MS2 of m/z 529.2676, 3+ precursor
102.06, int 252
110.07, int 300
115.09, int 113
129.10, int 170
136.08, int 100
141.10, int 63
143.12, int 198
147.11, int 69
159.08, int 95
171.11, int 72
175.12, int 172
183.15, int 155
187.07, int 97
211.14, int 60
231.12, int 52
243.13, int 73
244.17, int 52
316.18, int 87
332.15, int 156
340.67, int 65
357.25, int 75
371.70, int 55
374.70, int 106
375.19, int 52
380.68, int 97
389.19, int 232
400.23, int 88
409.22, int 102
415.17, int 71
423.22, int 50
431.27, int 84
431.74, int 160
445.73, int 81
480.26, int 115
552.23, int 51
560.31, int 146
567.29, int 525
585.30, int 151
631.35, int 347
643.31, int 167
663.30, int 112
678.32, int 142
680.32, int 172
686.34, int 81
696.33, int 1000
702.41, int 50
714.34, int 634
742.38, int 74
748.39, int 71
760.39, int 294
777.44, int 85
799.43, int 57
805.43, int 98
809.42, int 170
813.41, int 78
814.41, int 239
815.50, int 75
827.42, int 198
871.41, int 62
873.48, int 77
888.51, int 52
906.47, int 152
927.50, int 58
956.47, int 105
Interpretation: KHHYNPLESASFR (confident, 99%)
Molecular formula: C71H104N22O20
Calculated mass: 1584.7797 Da
Explained intensity: 44%
Bond coverage: 7 of 12
Order taken from the database: K1-N5, S11-F12
What each peak is:
  102.06 imm E
  110.07 imm H
  136.08 imm Y
  175.12 y1
  332.15 b5-17^2+
  340.67 b5^2+
  380.68 b6-17^2+
  389.19 b6^2+
  409.22 y3
  415.17 internal HYN
  445.73 b7^2+
  480.26 y4
  552.23 internal HHYN
  567.29 y5
  663.30 b5-17
  678.32 y6-18
  680.32 b5
  696.33 y6
  809.42 y7
  906.47 y8

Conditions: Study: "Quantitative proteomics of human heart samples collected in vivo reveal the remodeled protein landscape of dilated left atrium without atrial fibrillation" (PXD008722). The specimen is from Homo sapiens. Conditions of this sample: material: right atrium biopsy; clinical group: mitral valve regurgitation; fraction: 10. The proteins were cleaved with trypsin. Recorded with HCD fragmentation (instrument: Q Exactive).